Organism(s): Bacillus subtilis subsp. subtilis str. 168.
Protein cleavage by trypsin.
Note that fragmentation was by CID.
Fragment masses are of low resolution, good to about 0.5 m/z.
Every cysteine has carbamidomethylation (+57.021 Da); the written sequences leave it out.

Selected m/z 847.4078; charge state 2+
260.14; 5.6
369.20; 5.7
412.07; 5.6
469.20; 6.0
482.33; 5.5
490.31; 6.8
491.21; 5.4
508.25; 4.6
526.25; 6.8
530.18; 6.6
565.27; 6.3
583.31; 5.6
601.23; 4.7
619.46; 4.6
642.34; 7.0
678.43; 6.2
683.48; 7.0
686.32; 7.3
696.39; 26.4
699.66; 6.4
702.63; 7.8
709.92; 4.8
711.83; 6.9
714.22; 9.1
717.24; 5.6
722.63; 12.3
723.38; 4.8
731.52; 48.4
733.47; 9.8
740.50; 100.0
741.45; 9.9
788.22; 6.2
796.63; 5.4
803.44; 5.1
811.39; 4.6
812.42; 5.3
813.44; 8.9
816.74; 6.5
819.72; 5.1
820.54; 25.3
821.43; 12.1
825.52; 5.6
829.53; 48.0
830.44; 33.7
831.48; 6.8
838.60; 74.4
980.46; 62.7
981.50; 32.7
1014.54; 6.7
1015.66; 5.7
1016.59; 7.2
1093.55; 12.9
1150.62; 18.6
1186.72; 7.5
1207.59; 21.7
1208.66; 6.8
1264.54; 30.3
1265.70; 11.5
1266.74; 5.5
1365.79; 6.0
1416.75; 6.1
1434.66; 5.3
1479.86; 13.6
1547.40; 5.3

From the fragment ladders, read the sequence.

Since the precursor at m/z 847.4078 has charge 2+, its neutral mass is 1692.801 Da.

From the C-terminus, the y series, with water plus one proton (19.018) as its origin:
y2 260.14: +241.12 = perhaps K/Q + L/I (order unknown)
y4 490.31: +230.17 = perhaps D + D, or E + T, or M + V (order unknown)
y5 619.46: +129.15 = E
y6 733.47: +114.01 = N
y7 820.54: +87.07 = S
y8 980.46: +159.92 = C(+57.02)
y9 1093.55: +113.09 = L/I
y10 1150.62: +57.07 = G
y11 1207.59: +56.97 = G
y12 1264.54: +56.95 = G
y13 1365.79: +101.25 = T
y(n) 1479.86: +114.07 = a gap consistent with N, or G + G
Subtract the last y ion from the whole peptide (MH+): 213.95 = perhaps D + V, or L/I + T (order unknown)

In the b series, reading runs from the N-terminus and begins at a proton (1.007):
b(n) 714.22: +713.21 = residues left unassigned
b(n) 1434.66: +720.44 = residues left unassigned
Spacing between the final b ion and MH+ minus water: 241.14 = perhaps K/Q + L/I (order unknown)

From these steps alone: (213.95 Da)(114.07 Da)TGGGLCSNE(230.17 Da)(241.12 Da). L = Leu or Ile.

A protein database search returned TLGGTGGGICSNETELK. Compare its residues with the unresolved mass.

The gap of 213.95 is TL, calculated 214.132.
The gap of 114.07 is GG, calculated 114.043.
The gap of 230.17 is TE, calculated 230.090.
The gap of 241.12 is LK, calculated 241.179.
Peptide mass: 1692.799 Da (calculated).

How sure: 0.99
Identified fragments: 260.14 y2 | 469.20 b6-H2O | 490.31 y4 | 526.25 b7-H2O | 583.31 b8-H2O | 619.46 y5 | 683.48 y13^2+ | 686.32 a9 | 696.39 b9-H2O | 711.83 y14^2+ | 714.22 b9 | 731.52 y15-H2O^2+ | 733.47 y6 | 740.50 y15^2+ | 803.44 y7-NH3 | 820.54 y7 | 821.43 y7 iso1 | 838.60 prec-H2O^2+ | 980.46 y8 | 981.50 y8 iso1 | 1093.55 y9 | 1150.62 y10 | 1186.72 b13-H2O | 1207.59 y11 | 1208.66 y11 iso1 | 1264.54 y12 | 1265.70 y12 iso1 | 1365.79 y13 | 1416.75 b15-H2O | 1434.66 b15 | 1479.86 y15